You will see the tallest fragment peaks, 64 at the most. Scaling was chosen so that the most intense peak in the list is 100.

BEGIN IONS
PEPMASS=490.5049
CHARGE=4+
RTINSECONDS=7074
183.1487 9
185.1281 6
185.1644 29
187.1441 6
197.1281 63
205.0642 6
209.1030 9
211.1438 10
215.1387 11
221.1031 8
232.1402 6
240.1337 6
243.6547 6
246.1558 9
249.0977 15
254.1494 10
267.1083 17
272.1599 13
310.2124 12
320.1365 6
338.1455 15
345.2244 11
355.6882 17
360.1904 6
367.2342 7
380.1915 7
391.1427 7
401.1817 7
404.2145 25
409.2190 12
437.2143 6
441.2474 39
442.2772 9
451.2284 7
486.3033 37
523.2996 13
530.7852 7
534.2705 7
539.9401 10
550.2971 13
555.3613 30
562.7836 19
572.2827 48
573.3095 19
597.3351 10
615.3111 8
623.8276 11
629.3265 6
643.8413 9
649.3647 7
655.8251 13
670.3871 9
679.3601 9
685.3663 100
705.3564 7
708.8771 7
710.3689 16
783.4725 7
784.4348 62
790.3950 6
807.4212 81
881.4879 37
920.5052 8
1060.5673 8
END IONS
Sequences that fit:
  VIEHAVWGM[+15.9949]LPHNNLGR | confident, 99%
Mods: oxidation on M9; Chemical formula: C87H135N27O23S; Error: -2.0 ppm; Bonds covered: 12 of 16; Organism: Chlorobaculum tepidum
Identified fragments:
185.1644: a2
232.1402: y2
240.1337: b4^2+
320.1365: internal-EHA-H2O
338.1455: internal-EHA
345.2244: y3
355.6882: y6^2+
380.1915: internal-IEH
391.1427: internal-WGM[+15.9949]
404.2145: y7^2+
409.2190: b7-H2O^2+
437.2143: internal-EHAV
451.2284: internal-IEHA
530.7852: y10-CH4SO^2+
534.2705: y9^2+
539.9401: y14^3+
550.2971: b5
562.7836: y10^2+
573.3095: y5
623.8276: y11-CH4SO^2+
649.3647: b6
655.8251: y11^2+
705.3564: y12^2+
710.3689: y6
790.3950: y7-NH3
807.4212: y7
920.5052: y8
1060.5673: y10-CH4SO

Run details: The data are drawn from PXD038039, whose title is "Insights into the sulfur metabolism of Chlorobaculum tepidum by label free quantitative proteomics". Species sampled: Chlorobaculum tepidum TLS. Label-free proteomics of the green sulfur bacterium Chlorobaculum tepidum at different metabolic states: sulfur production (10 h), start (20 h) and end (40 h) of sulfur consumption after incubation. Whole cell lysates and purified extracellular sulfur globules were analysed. The sample: material: whole cell lysate; time: 20 hours post incubation. The peptides result from digestion with trypsin. Peptides were fragmented with HCD.